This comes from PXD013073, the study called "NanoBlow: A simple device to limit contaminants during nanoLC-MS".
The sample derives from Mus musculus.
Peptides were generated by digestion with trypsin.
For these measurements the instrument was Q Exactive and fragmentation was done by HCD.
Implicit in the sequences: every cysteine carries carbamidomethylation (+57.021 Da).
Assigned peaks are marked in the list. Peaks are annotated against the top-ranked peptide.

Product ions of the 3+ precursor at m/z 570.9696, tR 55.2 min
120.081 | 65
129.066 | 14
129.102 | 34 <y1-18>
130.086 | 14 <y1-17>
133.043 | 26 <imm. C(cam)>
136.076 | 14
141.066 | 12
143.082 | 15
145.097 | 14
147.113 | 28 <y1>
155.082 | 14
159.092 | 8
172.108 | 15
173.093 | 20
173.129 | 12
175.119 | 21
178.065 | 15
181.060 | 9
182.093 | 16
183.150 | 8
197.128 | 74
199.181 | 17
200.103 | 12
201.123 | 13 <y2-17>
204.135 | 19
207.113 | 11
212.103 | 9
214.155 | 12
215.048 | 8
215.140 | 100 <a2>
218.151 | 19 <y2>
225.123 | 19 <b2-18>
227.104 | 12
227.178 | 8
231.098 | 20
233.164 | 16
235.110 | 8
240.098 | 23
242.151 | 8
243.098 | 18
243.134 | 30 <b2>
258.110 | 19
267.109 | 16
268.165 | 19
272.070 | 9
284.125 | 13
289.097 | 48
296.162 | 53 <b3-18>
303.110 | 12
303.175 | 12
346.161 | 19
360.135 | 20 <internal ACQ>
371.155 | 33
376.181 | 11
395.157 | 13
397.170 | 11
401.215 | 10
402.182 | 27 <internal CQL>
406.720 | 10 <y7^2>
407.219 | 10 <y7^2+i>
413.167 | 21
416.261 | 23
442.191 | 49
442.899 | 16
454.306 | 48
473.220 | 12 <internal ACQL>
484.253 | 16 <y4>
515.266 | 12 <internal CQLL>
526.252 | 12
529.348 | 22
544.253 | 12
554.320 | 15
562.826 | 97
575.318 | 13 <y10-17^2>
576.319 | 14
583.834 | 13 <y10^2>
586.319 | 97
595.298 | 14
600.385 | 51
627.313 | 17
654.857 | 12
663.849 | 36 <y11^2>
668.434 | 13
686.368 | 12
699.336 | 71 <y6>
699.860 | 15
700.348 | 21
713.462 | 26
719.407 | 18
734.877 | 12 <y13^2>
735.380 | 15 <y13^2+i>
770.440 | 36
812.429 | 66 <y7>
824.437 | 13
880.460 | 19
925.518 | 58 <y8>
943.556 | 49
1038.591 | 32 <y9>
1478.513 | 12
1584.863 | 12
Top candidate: ELAACQLLISQHEAK
Confidence in the match: 0.99
Also possible: nothing close
PTMs: only the fixed ones | Chemical formula: C73H123N21O24S | Precursor error: +5.8 ppm | Cleavages seen: 10 of 14 | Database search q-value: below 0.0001 | Precursor neutral mass: 1709.887 Da | Order not shown by the fragments: E1-L2, S10-Q11, H12-E13